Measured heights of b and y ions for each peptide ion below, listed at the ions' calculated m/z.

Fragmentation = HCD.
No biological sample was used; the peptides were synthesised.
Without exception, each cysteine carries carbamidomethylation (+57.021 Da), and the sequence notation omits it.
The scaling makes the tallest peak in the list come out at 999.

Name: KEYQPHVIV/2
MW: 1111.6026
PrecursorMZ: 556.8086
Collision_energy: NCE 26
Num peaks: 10
231.170 312 y2
392.193 610 b6^2
428.240 78 y7^2
441.727 999 b7^2
498.269 688 b8^2
564.350 158 y5
783.378 297 b6
855.472 118 y7
882.447 386 b7
984.515 104 y8

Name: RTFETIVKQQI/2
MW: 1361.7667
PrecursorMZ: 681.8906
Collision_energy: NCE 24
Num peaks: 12
260.160 361 y2
388.219 260 y3
516.314 299 y4
534.267 146 b4
552.314 373 b9^2
615.382 148 y5
616.343 999 b10^2
635.315 67 b5
748.399 442 b6
847.467 955 b7
975.562 952 b8
1103.621 624 b9

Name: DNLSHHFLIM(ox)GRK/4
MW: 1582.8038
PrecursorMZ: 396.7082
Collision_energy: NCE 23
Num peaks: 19
147.113 275 y1
230.077 350 b2
254.139 28 y4^2
294.174 26 y7^3
310.681 77 y5^2
339.860 125 y8^3
352.659 20 b6^2
360.235 63 y3
367.223 81 y6^2
385.547 278 y9^3
414.557 892 y10^3
440.757 141 y7^2
452.252 999 y11^3
490.266 136 y12^3
507.271 126 y4
509.287 157 y8^2
577.816 54 y9^2
620.355 88 y5
621.332 126 y10^2

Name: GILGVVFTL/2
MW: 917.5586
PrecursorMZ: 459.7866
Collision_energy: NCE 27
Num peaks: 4
132.102 554 y1
233.150 999 y2
686.424 672 b7
787.471 308 b8